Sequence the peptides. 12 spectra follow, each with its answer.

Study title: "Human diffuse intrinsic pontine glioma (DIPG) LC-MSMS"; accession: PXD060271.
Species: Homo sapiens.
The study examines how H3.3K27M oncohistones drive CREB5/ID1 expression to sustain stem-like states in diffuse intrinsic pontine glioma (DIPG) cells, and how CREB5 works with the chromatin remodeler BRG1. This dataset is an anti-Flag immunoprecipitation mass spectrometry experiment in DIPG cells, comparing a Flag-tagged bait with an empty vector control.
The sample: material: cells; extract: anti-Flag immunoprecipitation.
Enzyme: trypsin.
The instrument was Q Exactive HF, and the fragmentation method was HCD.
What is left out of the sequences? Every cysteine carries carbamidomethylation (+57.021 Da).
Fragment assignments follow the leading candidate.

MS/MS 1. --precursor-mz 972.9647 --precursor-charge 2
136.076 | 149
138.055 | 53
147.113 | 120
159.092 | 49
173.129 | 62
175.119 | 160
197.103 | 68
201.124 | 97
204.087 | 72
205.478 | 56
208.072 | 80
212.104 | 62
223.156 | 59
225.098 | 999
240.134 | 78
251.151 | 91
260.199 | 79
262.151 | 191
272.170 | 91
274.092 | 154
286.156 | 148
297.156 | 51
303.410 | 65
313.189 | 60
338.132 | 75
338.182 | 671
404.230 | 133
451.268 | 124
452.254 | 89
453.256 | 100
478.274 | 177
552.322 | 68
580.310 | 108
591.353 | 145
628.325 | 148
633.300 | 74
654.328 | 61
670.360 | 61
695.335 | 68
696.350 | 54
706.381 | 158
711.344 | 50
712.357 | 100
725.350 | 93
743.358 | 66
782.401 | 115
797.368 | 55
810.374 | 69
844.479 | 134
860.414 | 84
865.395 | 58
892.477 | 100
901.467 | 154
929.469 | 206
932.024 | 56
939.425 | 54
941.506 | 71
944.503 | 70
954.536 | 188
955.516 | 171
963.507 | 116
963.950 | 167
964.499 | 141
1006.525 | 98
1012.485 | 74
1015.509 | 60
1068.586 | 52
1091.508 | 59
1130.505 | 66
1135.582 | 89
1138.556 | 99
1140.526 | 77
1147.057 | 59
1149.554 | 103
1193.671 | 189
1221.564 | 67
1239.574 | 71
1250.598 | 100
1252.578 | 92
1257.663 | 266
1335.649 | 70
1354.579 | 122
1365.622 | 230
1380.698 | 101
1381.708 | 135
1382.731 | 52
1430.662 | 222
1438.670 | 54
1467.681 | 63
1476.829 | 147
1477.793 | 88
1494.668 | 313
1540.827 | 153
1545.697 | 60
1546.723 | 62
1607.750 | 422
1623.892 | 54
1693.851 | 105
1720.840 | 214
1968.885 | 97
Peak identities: 147.113 [y1], 260.199 [y2], 478.274 [y4], 591.353 [y5], 706.381 [y6], 892.477 [y8], 1006.525 [y9], 1135.582 [y10], 1250.598 [y11], 1365.622 [y12], 1494.668 [y13], 1607.750 [y14], 1720.840 [y15], 225.098 [b2], 338.182 [b3], 451.268 [b4], 580.310 [b5], 695.335 [b6], 810.374 [b7], 1354.579 [b12], 1467.681 [b13], 197.103 [a2], 963.950 [precursor-H2O 2+]
Top hit: SHILEDDENSVDISMLK
Match probability: 99%
Chemical formula: C81H133N21O32S

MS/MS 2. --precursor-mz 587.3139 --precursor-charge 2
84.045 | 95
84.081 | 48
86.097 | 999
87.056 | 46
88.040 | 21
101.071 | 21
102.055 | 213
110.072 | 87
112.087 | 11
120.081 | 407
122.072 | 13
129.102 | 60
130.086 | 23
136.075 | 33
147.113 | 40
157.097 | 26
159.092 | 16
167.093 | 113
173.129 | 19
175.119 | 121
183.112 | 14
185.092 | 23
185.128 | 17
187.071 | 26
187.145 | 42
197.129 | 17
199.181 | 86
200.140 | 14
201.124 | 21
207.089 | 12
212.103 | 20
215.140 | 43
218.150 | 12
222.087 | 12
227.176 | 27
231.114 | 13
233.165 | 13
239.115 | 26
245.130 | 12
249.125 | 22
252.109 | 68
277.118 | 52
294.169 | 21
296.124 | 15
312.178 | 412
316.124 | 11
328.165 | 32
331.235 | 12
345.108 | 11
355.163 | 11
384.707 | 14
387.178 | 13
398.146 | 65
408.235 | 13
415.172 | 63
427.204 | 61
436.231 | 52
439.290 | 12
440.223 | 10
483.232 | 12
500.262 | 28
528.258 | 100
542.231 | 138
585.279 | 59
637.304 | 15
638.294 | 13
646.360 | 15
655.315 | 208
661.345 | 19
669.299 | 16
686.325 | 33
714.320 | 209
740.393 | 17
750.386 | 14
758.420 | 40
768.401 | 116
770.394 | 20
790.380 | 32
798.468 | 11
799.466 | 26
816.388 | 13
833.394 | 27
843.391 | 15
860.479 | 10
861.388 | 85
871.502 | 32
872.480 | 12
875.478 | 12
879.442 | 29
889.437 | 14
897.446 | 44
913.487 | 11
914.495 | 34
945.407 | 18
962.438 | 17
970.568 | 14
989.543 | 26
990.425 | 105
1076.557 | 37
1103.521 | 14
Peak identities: 147.113 [y1], 218.150 [y2], 331.235 [y3], 646.360 [y5], 860.479 [y7], 989.543 [y8], 1076.557 [y9], 185.092 [b2], 528.258 [b5], 843.391 [b7], 129.102 [y1-H2O], 130.086 [y1-NH3], 200.140 [y2-H2O], 201.124 [y2-NH3], 296.124 [b3-H2O], 157.097 [a2], 84.045 [immonium E-H2O], 84.081 [immonium K-NH3], 86.097 [immonium L/I], 102.055 [immonium E], 159.092 [immonium W]
Top hit: PSETLWEIAK
Match probability: 99%
Chemical formula: C54H84N12O17

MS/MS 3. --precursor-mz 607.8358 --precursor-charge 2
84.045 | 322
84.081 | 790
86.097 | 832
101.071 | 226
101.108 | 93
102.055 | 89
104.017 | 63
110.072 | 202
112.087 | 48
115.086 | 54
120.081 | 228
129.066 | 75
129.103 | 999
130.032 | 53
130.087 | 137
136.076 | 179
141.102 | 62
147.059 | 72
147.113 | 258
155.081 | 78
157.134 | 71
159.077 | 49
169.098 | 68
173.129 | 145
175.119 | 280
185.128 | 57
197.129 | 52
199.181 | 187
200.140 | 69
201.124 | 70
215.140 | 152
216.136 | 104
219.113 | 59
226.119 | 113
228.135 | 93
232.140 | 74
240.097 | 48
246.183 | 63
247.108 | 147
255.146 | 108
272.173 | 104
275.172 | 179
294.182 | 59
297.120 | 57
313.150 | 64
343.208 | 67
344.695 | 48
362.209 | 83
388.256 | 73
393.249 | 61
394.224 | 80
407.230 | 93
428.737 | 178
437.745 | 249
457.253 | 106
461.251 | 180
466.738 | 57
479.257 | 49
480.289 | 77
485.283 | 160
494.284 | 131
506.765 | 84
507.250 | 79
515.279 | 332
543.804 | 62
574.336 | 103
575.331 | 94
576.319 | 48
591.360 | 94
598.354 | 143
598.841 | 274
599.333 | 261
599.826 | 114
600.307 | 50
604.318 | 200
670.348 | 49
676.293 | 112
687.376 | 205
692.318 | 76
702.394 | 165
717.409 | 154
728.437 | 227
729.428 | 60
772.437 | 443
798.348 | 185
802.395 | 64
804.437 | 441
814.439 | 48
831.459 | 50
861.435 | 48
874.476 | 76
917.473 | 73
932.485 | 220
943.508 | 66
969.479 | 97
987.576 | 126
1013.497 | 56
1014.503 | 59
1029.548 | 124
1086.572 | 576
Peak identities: 175.119 [y1], 272.173 [y2], 343.208 [y3], 457.253 [y4], 604.318 [y5], 717.409 [y6], 804.437 [y7], 932.485 [y8], 1029.548 [y9], 515.279 [y9 2+], 1086.572 [y10], 943.508 [b9], 255.146 [y2-NH3], 506.765 [y9-NH3 2+], 169.098 [b2-NH3], 101.108 [a1], 313.150 [internal PQS], 84.045 [immonium Q-NH3], 84.081 [immonium K-NH3], 86.097 [immonium L/I], 101.071 [immonium Q], 112.087 [immonium R-NH3], 120.081 [immonium F]
Top hit: KGPQSLFNAPR
Match probability: 99%
Chemical formula: C54H87N17O15

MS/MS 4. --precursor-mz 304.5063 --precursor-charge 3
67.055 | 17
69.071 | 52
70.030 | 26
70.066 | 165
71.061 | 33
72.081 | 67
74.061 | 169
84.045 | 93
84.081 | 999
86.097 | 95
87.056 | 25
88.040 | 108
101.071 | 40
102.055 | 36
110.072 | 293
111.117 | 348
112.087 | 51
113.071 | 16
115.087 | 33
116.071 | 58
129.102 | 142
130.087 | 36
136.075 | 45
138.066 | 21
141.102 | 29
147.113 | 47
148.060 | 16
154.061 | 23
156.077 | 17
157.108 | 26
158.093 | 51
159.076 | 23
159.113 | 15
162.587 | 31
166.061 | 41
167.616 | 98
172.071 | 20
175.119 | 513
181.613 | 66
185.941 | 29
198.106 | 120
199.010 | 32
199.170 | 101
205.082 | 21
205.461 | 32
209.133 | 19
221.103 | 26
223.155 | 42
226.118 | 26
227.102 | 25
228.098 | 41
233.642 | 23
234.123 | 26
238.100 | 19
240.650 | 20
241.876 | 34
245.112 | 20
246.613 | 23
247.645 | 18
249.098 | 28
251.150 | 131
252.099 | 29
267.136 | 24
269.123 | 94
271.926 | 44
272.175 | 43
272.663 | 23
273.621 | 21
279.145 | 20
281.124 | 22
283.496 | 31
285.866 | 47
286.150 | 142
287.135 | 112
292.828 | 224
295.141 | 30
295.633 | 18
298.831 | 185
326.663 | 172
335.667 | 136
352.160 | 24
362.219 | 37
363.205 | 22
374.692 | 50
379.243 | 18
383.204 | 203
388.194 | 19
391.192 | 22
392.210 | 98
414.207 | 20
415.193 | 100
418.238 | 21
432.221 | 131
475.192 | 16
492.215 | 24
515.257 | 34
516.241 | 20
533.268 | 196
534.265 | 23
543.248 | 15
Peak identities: 175.119 [y1], 432.221 [y3], 533.268 [y4], 267.136 [y4 2+], 335.667 [y5 2+], 392.210 [y6 2+], 379.243 [b3], 240.650 [b4 2+], 157.108 [y1-H2O], 158.093 [y1-NH3], 286.150 [y2-H2O], 287.135 [y2-NH3], 414.207 [y3-H2O], 415.193 [y3-NH3], 515.257 [y4-H2O], 516.241 [y4-NH3], 326.663 [y5-H2O 2+], 383.204 [y6-H2O 2+], 362.219 [b3-NH3], 181.613 [b3-NH3 2+], 298.831 [precursor-NH3 3+], 74.061 [immonium T], 84.045 [immonium E-H2O], 84.081 [immonium K-NH3], 86.097 [immonium L/I], 101.071 [immonium Q], 102.055 [immonium E], 110.072 [immonium H], 112.087 [immonium R-NH3]
Top hit: KLHTQER
Match probability: 98%
Chemical formula: C38H66N14O12

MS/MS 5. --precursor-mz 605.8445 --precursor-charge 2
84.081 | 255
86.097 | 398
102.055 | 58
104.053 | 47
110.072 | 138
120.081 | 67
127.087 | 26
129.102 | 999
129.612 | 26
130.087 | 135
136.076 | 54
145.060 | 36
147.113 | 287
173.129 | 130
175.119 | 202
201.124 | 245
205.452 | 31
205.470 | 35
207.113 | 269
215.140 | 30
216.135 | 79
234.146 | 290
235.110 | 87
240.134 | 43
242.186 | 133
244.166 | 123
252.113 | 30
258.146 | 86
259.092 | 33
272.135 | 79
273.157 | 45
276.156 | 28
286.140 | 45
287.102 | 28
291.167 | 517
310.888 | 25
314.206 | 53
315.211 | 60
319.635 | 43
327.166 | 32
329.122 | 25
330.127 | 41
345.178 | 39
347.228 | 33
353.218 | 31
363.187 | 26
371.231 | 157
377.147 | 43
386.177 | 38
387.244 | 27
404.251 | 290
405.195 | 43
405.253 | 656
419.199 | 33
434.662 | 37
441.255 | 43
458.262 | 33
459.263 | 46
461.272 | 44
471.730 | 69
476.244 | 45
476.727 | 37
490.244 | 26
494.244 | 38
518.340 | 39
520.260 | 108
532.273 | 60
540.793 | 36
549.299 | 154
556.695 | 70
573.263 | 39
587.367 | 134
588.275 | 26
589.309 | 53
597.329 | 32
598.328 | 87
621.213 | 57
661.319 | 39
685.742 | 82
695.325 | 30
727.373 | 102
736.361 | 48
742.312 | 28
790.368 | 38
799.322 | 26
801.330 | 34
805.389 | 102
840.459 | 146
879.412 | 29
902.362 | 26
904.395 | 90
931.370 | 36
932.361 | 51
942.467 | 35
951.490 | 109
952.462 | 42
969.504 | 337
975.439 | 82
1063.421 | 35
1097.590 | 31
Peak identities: 147.113 [y1], 234.146 [y2], 347.228 [y3], 461.272 [y4], 598.328 [y5], 727.373 [y6], 840.459 [y7], 969.504 [y8], 1097.590 [y9], 549.299 [y9 2+], 242.186 [b2], 371.231 [b3], 129.102 [y1-H2O], 130.087 [y1-NH3], 216.135 [y2-H2O], 951.490 [y8-H2O], 952.462 [y8-NH3], 476.244 [y8-H2O 2+], 540.793 [y9-NH3 2+], 353.218 [b3-H2O], 597.329 [precursor-NH3 2+], 84.081 [immonium K-NH3], 86.097 [immonium L/I], 102.055 [immonium E], 110.072 [immonium H]
Top hit: LKEIEHNLSK
Match probability: 99%
Chemical formula: C53H91N15O17

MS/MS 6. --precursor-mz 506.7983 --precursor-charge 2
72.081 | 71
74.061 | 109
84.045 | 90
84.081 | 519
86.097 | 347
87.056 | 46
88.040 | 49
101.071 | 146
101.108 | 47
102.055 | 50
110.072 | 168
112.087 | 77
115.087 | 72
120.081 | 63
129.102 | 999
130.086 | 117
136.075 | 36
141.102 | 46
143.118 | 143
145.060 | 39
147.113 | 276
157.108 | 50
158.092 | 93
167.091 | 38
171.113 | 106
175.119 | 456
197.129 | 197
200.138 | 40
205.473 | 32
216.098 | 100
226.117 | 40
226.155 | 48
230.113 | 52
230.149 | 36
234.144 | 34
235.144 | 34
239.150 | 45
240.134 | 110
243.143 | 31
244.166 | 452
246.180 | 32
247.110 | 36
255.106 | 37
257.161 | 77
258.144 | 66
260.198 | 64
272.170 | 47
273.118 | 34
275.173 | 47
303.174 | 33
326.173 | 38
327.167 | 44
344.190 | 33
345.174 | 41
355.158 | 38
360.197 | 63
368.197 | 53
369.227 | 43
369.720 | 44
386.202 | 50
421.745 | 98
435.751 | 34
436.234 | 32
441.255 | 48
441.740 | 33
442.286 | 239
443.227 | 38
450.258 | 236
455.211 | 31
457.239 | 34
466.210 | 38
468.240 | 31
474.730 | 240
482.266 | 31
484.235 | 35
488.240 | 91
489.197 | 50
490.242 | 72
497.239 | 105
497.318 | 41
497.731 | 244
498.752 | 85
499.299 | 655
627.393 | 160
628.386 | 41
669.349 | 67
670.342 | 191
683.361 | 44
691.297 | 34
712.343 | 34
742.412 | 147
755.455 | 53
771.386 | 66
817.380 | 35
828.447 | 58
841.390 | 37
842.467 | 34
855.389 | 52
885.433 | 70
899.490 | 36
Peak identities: 175.119 [y1], 303.174 [y2], 499.299 [y4], 627.393 [y5], 755.455 [y6], 421.745 [y7 2+], 899.490 [y8], 450.258 [y8 2+], 171.113 [b2], 258.144 [b3], 386.202 [b4], 157.108 [y1-H2O], 158.092 [y1-NH3], 482.266 [y4-NH3], 369.720 [y6-NH3 2+], 441.255 [y8-H2O 2+], 441.740 [y8-NH3 2+], 240.134 [b3-H2O], 368.197 [b4-H2O], 143.118 [a2], 230.149 [a3], 255.106 [internal GSQ-H2O], 273.118 [internal GSQ], 344.190 [internal SQK], 72.081 [immonium V], 84.045 [immonium Q-NH3], 84.081 [immonium K-NH3], 86.097 [immonium L/I], 101.071 [immonium Q], 101.108 [immonium K], 112.087 [immonium R-NH3]
Top hit: LGSQKPVQR
Match probability: 99%
Chemical formula: C43H77N15O13

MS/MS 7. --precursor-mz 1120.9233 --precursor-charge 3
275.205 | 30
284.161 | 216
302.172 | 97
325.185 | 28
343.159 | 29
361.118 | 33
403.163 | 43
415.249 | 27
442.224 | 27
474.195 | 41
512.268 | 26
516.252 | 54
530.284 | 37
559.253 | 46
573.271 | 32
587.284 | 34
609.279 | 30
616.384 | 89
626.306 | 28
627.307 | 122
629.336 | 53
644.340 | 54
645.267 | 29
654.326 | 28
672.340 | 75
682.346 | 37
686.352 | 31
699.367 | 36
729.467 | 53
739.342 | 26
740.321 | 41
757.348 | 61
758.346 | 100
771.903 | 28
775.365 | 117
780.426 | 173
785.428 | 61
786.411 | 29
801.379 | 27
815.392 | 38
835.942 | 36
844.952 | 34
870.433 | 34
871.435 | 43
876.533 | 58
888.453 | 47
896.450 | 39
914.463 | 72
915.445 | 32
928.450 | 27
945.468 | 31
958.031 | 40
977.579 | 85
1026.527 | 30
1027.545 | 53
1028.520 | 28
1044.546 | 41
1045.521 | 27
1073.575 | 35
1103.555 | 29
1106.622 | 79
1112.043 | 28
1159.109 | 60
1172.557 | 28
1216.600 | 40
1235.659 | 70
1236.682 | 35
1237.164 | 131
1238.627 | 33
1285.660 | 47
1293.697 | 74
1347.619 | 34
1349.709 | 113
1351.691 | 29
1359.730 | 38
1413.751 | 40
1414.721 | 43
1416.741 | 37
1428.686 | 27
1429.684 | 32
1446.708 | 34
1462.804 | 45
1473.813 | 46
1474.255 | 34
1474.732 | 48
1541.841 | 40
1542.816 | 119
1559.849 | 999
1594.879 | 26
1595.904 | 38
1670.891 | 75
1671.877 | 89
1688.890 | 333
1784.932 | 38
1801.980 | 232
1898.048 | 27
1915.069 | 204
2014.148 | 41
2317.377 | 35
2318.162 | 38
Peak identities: 275.205 [y2], 616.384 [y5], 729.467 [y6], 876.533 [y7], 977.579 [y8], 1106.622 [y9], 1235.659 [y10], 1349.709 [y11], 1462.804 [y12], 1559.849 [y13], 780.426 [y13 2+], 1688.890 [y14], 844.952 [y14 2+], 1801.980 [y15], 1915.069 [y16], 958.031 [y16 2+], 2014.148 [y17], 1159.109 [y20 2+], 1237.164 [y22 2+], 1293.697 [y23 2+], 302.172 [b3], 415.249 [b4], 530.284 [b5], 775.365 [b7], 888.453 [b8], 945.468 [b9], 1044.546 [b10], 1216.600 [b12], 1347.619 [b13], 1446.708 [b14], 1541.841 [y13-H2O], 1542.816 [y13-NH3], 771.903 [y13-NH3 2+], 1670.891 [y14-H2O], 1671.877 [y14-NH3], 835.942 [y14-H2O 2+], 1784.932 [y15-NH3], 1898.048 [y16-NH3], 284.161 [b3-H2O], 512.268 [b5-H2O], 626.306 [b6-H2O], 627.307 [b6-NH3], 757.348 [b7-H2O], 758.346 [b7-NH3], 870.433 [b8-H2O], 871.435 [b8-NH3], 928.450 [b9-NH3], 1026.527 [b10-H2O], 1428.686 [b14-H2O], 1429.684 [b14-NH3], 361.118 [internal DNM], 403.163 [internal VGDM]
Top hit: TSLLDNMIGVGDMVLLEPLNEETFINNLKK
Match probability: 99%
Chemical formula: C148H246N36O48S2

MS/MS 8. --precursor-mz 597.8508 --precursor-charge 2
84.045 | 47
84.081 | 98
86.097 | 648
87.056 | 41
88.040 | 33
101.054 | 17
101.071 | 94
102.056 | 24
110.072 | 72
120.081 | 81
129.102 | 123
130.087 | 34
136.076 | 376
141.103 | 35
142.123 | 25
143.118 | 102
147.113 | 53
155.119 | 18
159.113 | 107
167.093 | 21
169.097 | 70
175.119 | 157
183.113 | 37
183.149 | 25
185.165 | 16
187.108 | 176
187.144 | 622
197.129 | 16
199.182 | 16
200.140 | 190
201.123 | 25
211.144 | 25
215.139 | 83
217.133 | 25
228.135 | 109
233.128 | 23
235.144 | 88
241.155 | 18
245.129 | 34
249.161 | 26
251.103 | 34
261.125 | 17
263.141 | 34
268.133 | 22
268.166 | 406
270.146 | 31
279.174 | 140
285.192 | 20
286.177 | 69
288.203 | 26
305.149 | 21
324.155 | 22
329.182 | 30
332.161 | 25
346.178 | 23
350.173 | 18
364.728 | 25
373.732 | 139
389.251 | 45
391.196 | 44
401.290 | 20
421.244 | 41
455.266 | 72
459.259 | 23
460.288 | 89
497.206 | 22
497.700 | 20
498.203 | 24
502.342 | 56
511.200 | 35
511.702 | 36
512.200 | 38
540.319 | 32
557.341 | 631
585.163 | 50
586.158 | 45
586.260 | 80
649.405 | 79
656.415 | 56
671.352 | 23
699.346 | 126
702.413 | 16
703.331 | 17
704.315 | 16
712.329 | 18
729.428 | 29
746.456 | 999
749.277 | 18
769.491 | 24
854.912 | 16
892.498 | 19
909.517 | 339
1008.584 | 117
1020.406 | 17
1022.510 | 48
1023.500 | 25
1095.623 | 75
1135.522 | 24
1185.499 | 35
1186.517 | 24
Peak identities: 175.119 [y1], 288.203 [y2], 401.290 [y3], 502.342 [y4], 649.405 [y5], 746.456 [y6], 373.732 [y6 2+], 909.517 [y7], 455.266 [y7 2+], 1008.584 [y8], 1095.623 [y9], 187.108 [b2], 286.177 [b3], 729.428 [y6-NH3], 364.728 [y6-H2O 2+], 892.498 [y7-NH3], 169.097 [b2-H2O], 268.166 [b3-H2O], 159.113 [a2], 187.144 [internal TL-CO], 197.129 [internal TL-H2O], 215.139 [internal TL], 217.133 [internal PF-CO], 233.128 [internal YP-CO], 235.144 [internal VY-CO], 245.129 [internal PF], 261.125 [internal YP], 263.141 [internal VY], 332.161 [internal SVY-H2O], 346.178 [internal PFT], 350.173 [internal SVY], 459.259 [internal PFTL], 86.097 [immonium L/I], 120.081 [immonium F], 136.076 [immonium Y]
Top hit: VSVYPFTLIR
Match probability: 99%
Chemical formula: C58H91N13O14

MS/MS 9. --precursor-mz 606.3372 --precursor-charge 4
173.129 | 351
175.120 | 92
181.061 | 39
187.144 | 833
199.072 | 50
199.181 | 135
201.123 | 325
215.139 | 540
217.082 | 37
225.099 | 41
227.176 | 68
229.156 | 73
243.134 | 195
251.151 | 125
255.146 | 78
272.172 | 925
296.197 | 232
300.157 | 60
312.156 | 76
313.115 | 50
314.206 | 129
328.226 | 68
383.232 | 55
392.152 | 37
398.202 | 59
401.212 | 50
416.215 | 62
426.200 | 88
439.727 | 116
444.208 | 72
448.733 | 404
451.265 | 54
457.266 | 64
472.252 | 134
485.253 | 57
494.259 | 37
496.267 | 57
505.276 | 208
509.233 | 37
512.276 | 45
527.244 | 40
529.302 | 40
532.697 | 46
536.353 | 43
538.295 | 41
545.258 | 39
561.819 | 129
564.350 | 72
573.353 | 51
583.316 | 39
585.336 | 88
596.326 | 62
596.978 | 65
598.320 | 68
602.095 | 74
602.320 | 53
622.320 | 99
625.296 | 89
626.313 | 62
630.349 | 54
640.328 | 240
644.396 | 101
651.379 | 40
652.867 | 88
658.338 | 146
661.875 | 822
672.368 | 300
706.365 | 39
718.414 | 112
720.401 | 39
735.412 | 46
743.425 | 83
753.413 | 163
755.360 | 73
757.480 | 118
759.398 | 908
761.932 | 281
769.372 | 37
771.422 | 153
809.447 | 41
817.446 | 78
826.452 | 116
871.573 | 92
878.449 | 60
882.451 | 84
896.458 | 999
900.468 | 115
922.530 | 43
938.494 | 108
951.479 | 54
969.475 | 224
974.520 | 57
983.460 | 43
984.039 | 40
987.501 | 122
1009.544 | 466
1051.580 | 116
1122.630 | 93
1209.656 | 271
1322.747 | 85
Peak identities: 175.120 [y1], 272.172 [y2], 401.212 [y3], 472.252 [y4], 585.336 [y5], 672.368 [y6], 759.398 [y7], 896.458 [y8], 448.733 [y8 2+], 1009.544 [y9], 505.276 [y9 2+], 1122.630 [y10], 561.819 [y10 2+], 1209.656 [y11], 1322.747 [y12], 661.875 [y12 2+], 718.414 [y13 2+], 761.932 [y14 2+], 826.452 [y15 2+], 215.139 [b2], 328.226 [b3], 457.266 [b4], 658.338 [b7], 771.422 [b8], 900.468 [b9], 987.501 [b10], 255.146 [y2-NH3], 878.449 [y8-H2O], 439.727 [y8-H2O 2+], 596.326 [y11-H2O 2+], 652.867 [y12-H2O 2+], 817.446 [y15-H2O 2+], 974.520 [y19-H2O 2+], 583.316 [b6-H2O], 640.328 [b7-H2O], 753.413 [b8-H2O], 882.451 [b9-H2O], 187.144 [a2], 630.349 [a7], 743.425 [a8], 173.129 [internal SI-CO], 199.072 [internal ES-H2O], 199.181 [internal LL-CO], 201.123 [internal SI], 217.082 [internal ES], 225.099 [internal HS], 227.176 [internal LL], 243.134 [internal LE], 251.151 [internal IH], 296.197 [internal SII-H2O], 300.157 [internal LEG], 314.206 [internal SII], 451.265 [internal SIIH]
Top hit: TLLEGSGLESIISIIHSSLAEPR
Match probability: 99%
Chemical formula: C106H180N28O36

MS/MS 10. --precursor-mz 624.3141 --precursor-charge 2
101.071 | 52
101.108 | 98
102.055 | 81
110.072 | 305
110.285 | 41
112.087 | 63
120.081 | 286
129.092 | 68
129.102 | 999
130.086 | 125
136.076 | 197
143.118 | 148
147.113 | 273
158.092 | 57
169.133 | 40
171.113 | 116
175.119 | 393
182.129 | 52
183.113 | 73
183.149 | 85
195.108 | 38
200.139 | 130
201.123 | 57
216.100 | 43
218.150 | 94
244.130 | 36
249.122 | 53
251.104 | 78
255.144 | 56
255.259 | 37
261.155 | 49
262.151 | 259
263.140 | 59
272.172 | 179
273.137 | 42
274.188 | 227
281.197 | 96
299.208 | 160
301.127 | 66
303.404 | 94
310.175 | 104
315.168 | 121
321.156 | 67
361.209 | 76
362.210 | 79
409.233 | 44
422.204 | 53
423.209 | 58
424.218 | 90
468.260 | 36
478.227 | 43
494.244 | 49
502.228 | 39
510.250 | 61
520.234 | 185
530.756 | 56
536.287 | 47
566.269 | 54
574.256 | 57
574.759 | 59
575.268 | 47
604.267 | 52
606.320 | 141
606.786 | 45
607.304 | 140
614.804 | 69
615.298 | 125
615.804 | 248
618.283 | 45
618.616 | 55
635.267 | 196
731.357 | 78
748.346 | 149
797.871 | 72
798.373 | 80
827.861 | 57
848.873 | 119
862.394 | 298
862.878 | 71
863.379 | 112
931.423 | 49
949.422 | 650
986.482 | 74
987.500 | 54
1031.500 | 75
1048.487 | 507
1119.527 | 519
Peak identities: 175.119 [y1], 262.151 [y2], 520.234 [y4], 635.267 [y5], 748.346 [y6], 862.394 [y7], 949.422 [y8], 1048.487 [y9], 1119.527 [y10], 200.139 [b2], 299.208 [b3], 986.482 [b9], 158.092 [y1-NH3], 502.228 [y4-H2O], 931.423 [y8-H2O], 182.129 [b2-H2O], 183.113 [b2-NH3], 281.197 [b3-H2O], 101.108 [a1], 615.804 [precursor-NH3 2+], 315.168 [internal SNL], 102.055 [immonium E], 112.087 [immonium R-NH3]
Top hit: KAVSNLDEESR
Match probability: 99%
Chemical formula: C50H86N16O21

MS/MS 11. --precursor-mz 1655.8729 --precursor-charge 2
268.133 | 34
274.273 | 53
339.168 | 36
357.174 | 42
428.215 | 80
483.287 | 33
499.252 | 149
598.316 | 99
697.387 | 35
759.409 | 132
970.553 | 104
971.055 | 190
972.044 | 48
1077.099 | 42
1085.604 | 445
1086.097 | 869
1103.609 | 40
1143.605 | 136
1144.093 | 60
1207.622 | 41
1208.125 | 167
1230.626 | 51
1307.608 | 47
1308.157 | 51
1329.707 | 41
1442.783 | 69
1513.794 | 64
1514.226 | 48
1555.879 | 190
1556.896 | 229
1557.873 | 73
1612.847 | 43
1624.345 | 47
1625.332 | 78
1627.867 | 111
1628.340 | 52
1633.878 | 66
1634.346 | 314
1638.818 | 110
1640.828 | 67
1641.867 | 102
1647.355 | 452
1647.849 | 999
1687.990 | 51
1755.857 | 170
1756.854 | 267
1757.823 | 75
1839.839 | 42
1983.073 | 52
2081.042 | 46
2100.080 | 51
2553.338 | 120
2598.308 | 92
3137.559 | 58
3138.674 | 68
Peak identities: 759.409 [y7], 1230.626 [y11], 1329.707 [y12], 1442.783 [y13], 1555.879 [y14], 970.553 [y17 2+], 1085.604 [y19 2+], 1207.622 [y21 2+], 357.174 [b4], 428.215 [b5], 499.252 [b6], 598.316 [b7], 697.387 [b8], 1640.828 [b16], 1755.857 [b17], 2081.042 [b20], 1077.099 [y19-NH3 2+], 268.133 [b3-H2O], 339.168 [b4-H2O], 1647.355 [precursor-NH3 2+], 971.055 [y17 2+ M+1], 1086.097 [y19 2+ M+1], 1556.896 [y14 M+1], 1647.849 [precursor-NH3 2+ M+1], 1756.854 [b17 M+1]
Top hit: (+42.01)-AATAAAVVAEEDTELRDLLVQTLENSGVLNR
Match probability: 90%
Chemical formula: C140H236N40O52

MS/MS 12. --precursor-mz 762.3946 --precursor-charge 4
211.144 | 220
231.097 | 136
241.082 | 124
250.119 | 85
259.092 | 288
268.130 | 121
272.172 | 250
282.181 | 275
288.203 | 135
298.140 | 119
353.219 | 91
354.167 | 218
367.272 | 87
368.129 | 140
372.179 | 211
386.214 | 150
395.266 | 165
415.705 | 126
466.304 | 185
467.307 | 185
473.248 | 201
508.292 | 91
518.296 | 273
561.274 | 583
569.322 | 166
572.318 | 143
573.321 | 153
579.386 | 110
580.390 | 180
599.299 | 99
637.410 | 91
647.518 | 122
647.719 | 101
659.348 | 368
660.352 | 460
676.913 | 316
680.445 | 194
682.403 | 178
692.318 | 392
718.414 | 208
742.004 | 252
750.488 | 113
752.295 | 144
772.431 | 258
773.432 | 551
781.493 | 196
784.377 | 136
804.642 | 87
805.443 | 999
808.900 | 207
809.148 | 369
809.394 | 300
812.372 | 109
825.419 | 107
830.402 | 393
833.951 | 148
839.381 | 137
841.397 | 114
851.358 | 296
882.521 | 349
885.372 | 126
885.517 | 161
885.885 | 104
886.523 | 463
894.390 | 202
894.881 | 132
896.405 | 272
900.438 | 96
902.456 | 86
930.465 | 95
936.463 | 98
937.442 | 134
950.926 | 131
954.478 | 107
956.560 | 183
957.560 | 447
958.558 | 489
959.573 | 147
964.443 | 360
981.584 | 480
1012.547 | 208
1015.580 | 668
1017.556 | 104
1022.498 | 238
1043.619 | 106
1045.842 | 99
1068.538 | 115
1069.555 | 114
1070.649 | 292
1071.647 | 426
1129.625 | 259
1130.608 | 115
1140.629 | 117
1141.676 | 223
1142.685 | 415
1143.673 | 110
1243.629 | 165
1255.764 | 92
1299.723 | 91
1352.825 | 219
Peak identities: 288.203 [y2], 518.296 [y4], 718.414 [y6], 805.443 [y7], 1015.580 [y9], 508.292 [y9 2+], 1129.625 [y10], 1299.723 [y12], 752.295 [b7], 851.358 [b8], 964.443 [b9], 833.951 [y16-H2O 2+]
Top hit: AFADAM(+15.99)EVIPSTLAENAGLNPISTVTELR
Match probability: 90%
Chemical formula: C132H216N34O46S